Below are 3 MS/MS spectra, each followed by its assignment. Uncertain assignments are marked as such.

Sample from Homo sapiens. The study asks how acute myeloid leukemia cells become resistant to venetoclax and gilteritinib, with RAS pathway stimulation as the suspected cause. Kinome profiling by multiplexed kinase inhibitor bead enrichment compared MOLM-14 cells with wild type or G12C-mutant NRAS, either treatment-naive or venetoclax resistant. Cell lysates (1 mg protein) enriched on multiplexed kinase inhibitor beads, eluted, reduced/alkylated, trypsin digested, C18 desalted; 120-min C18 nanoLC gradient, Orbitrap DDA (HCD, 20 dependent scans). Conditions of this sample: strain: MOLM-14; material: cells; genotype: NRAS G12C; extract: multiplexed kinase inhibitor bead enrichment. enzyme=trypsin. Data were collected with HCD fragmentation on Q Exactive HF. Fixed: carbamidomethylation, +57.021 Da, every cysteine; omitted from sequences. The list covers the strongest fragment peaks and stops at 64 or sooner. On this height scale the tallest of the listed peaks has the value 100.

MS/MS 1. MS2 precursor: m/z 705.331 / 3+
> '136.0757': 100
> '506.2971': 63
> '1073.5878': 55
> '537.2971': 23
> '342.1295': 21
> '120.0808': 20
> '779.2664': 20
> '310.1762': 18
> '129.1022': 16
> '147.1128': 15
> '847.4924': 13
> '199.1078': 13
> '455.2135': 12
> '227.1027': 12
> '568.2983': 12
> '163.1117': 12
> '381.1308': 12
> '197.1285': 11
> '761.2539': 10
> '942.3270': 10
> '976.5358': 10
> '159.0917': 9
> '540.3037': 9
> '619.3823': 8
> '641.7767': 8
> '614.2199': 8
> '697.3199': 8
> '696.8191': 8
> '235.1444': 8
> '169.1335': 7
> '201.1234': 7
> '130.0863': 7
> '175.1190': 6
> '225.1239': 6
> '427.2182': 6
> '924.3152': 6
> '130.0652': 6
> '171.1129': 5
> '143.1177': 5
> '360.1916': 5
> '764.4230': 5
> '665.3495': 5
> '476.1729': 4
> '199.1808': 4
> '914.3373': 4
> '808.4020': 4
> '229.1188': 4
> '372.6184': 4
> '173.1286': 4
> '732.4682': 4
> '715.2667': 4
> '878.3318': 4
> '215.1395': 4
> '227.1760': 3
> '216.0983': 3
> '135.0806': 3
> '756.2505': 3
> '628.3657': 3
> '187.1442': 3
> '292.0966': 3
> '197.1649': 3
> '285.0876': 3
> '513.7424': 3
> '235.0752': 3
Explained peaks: 136.0757: imm. Y, 506.2971: y4, 1073.5878: y9, 537.2971: y9++, 342.1295: internal PED, 779.2664: b7, 310.1762: y2, 129.1022: y1-H2O, 147.1128: y1, 847.4924: y7, 199.1078: internal PE-CO, 455.2135: internal PEDL, 227.1027: internal PE, 568.2983: internal PEDLL, 197.1285: internal VP, 761.2539: b7-H2O, 942.3270: b8, 976.5358: y8, 159.0917: imm. W, 619.3823: y5, 614.2199: b6-H2O, 169.1335: internal VP-CO, 201.1234: internal DL-CO, 130.0863: y1-NH3, 924.3152: b8-H2O, 360.1916: internal YVP, 665.3495: internal PEDLLP, 199.1808: internal LL-CO, 914.3373: a8, 229.1188: internal DL, 732.4682: y6, 715.2667: b7-CH4SO, 878.3318: b8-CH4SO, 227.1760: internal LL, 292.0966: internal GSM(+15.99), 235.0752: internal SM(+15.99)
Peptide: WDGEGSM(+15.99)YVPEDLLPVYK 99%
Theoretical neutral mass: 2112.9714 Da; Order not shown by the fragments: W1-M7, P15-V16

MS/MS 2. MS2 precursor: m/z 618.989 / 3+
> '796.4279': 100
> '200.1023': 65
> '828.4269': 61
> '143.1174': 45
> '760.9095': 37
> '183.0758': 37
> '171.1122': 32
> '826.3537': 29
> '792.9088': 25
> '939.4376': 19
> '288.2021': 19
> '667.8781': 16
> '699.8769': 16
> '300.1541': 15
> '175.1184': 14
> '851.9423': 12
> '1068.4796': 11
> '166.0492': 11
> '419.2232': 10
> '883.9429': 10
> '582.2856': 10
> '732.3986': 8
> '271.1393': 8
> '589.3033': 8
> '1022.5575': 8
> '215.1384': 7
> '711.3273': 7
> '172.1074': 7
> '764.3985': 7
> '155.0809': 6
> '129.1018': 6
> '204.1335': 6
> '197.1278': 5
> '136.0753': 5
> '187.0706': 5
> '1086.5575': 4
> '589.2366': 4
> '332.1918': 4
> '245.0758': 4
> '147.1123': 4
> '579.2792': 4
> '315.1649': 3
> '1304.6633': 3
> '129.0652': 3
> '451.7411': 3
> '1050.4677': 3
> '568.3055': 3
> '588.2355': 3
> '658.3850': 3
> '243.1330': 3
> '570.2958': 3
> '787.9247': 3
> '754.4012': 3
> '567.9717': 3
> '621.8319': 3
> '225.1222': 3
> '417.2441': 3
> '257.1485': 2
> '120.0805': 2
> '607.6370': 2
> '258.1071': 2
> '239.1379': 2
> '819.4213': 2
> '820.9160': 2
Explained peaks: 796.4279: y15-CH4SO++, 200.1023: b2, 828.4269: y15++, 760.9095: y14-CH4SO++, 183.0758: b2-NH3, 792.9088: y14++, 288.2021: y2, 667.8781: y12-CH4SO++, 699.8769: y12++, 175.1184: y1, 883.9429: y16-NH3++, 732.3986: y13-CH4SO++, 271.1393: b3, 1022.5575: y9-CH4SO, 172.1074: a2, 764.3985: y13++, 1086.5575: y9, 451.7411: y7++, 658.3850: y5, 621.8319: y10++, 417.2441: y3, 258.1071: internal AGE, 819.4213: y15-H2O++
Peptide: AQAGEGVRPSPM(+15.99)QLELR 99%
Theoretical neutral mass: 1853.9418 Da; Order not shown by the fragments: A1-Q2, G6-V7, P9-S10, P11-M12, Q13-L14

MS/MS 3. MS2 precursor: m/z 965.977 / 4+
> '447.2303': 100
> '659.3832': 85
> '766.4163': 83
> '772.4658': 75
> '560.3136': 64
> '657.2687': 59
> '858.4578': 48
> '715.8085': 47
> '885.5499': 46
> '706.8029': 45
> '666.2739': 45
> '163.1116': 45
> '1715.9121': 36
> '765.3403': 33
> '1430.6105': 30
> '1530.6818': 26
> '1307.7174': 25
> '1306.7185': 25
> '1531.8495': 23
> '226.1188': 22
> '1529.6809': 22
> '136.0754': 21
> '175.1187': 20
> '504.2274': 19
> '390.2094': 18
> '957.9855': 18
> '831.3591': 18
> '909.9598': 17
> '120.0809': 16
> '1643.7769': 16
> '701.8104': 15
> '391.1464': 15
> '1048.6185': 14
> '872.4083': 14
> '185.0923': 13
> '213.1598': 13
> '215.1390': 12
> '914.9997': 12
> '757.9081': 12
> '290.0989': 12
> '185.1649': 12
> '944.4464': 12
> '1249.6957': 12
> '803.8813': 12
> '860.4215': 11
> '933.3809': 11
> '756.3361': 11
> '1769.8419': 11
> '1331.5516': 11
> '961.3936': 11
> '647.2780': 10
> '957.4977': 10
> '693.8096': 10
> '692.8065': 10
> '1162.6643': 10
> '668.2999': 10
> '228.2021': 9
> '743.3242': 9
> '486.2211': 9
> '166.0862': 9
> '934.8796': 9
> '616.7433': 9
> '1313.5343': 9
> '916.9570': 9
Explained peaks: 447.2303: y4, 659.3832: y6, 766.4163: y14++, 772.4658: y7, 560.3136: y5, 657.2687: b12-H2O++, 858.4578: y16++, 715.8085: b13++, 885.5499: y8, 706.8029: b13-H2O++, 666.2739: b12++, 1715.9121: y16, 765.3403: b14++, 1430.6105: b13, 1530.6818: b14 iso1, 1307.7174: y12 iso1, 1306.7185: y12, 226.1188: internal PQ, 1529.6809: b14, 136.0754: imm. Y, 175.1187: y1, 390.2094: y3, 391.1464: internal TSSD, 1048.6185: y9, 872.4083: b16++, 185.0923: internal PS, 213.1598: internal VI, 215.1390: internal IT, 914.9997: y17++, 757.9081: y14-NH3++, 290.0989: internal SSD, 185.1649: internal VI-CO, 1249.6957: y11, 756.3361: b14-H2O++, 1331.5516: b12, 961.3936: b8, 647.2780: internal PQGSNY, 1162.6643: y10, 743.3242: b6, 1313.5343: b12-H2O
Peptide: VMDM(+15.99)LHSMGPDTVVITSSDLPSPQGSNYLIVLGSQR 55%; VM(+15.99)DMLHSMGPDTVVITSSDLPSPQGSNYLIVLGSQR 35%; VMDMLHSM(+15.99)GPDTVVITSSDLPSPQGSNYLIVLGSQR 10%
Localization is not certain.